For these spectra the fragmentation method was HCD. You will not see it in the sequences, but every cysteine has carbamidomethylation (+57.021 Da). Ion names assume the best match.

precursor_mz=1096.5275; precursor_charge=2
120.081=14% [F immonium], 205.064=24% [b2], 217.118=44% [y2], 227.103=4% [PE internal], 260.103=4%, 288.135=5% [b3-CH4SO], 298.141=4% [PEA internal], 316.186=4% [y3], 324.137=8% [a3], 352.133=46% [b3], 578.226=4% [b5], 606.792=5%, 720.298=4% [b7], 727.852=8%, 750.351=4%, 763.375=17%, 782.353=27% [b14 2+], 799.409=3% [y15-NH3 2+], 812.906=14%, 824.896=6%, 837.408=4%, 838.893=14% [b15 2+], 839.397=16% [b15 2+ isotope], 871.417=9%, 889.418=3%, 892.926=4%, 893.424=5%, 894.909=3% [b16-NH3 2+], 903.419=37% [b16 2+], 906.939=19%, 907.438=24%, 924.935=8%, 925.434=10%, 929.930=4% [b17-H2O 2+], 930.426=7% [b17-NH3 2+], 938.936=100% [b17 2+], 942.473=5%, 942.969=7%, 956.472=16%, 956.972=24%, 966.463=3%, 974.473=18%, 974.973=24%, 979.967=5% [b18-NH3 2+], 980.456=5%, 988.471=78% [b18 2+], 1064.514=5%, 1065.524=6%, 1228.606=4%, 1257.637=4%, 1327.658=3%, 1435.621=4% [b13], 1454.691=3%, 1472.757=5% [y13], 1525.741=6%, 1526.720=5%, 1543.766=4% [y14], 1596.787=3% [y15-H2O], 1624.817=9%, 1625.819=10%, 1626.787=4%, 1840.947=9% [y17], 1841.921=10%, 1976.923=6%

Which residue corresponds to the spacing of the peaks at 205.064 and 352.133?
The observed gap, 147.069, agrees with the residue mass of phenylalanine (F), 147.068.

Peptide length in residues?
It has 20 residues.

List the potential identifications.
M[Oxidation]GFPEAASSFRTHQIEAVPT
Probability correct: 99%
Could also be: n/a

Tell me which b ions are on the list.
b2, b3, b5, b7, b13, b14, b15, b16, b17 and b18.

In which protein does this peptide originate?
Sterol carrier protein 2 (SCP2, P22307), residues 405 to 424.